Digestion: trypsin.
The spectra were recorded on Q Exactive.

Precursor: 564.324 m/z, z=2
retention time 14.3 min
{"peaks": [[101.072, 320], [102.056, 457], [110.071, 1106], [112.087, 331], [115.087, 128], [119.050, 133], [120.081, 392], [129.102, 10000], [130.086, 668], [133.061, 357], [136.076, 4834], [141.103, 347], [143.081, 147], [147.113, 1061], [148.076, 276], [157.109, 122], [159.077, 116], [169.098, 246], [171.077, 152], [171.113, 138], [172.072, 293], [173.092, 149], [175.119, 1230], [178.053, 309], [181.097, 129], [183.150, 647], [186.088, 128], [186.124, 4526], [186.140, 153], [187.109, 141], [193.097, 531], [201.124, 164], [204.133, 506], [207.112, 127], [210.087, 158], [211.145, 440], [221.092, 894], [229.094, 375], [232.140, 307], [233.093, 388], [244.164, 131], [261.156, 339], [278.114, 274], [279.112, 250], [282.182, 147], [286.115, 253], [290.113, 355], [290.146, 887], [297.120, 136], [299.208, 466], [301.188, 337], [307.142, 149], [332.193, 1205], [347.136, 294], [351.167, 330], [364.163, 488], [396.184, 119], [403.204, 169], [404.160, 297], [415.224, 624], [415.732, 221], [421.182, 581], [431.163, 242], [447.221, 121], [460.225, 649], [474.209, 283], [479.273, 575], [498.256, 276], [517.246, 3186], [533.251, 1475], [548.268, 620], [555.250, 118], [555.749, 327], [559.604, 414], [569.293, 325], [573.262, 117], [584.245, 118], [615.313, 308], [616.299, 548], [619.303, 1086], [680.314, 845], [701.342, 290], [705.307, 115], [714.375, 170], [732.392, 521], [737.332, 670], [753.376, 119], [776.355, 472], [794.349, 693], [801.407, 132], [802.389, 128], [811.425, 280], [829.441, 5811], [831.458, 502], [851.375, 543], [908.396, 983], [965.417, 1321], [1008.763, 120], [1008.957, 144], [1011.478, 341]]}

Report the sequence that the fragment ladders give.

The neutral mass is 1126.633 Da for the 2+ precursor at m/z 564.324.

y ions: C-terminus first, starting mass water plus a proton (19.018):
y1 147.113: +128.095 = K
y2 204.133: +57.020 = G
y3 261.156: +57.023 = G
y4 332.193: +71.037 = A
y5 447.221: +115.028 = D
y6 548.268: +101.047 = T
y7 619.303: +71.035 = A
y8 732.392: +113.089 = L/I
y9 829.441: +97.049 = P
The whole peptide (MH+) lies 298.20 above the last y ion, matching a gap of unknown composition

Starting from a proton (1.007), the b series reads from the N-terminus:
b2 171.113: +170.106 = perhaps A + V, or G + L/I (order unknown)
b3 299.208: +128.095 = K

These singly charged ions give only part of the sequence: (170.106 Da)KPLATDAGGK. Read L as L or I.

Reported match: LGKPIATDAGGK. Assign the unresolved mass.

Gap 170.106 -> LG (170.106)
Peptide mass: 1126.635 Da (calculated).

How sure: 99%
Fragment assignments: 129.10 y(1)-H2O | 130.09 y(1)-NH3 | 147.11 y(1) | 171.11 b(2) | 186.09 int AGG | 186.12 y(2)-H2O | 187.11 y(2)-NH3 | 204.13 y(2) | 261.16 y(3) | 282.18 b(3)-NH3 | 299.21 b(3) | 332.19 y(4) | 415.22 y(9)²⁺ | 447.22 y(5) | 479.27 y(10)²⁺ | 498.26 int PIATD | 548.27 y(6) | 569.29 int PIATDA | 619.30 y(7) | 714.38 y(8)-H2O | 732.39 y(8) | 811.43 y(9)-H2O | 829.44 y(9)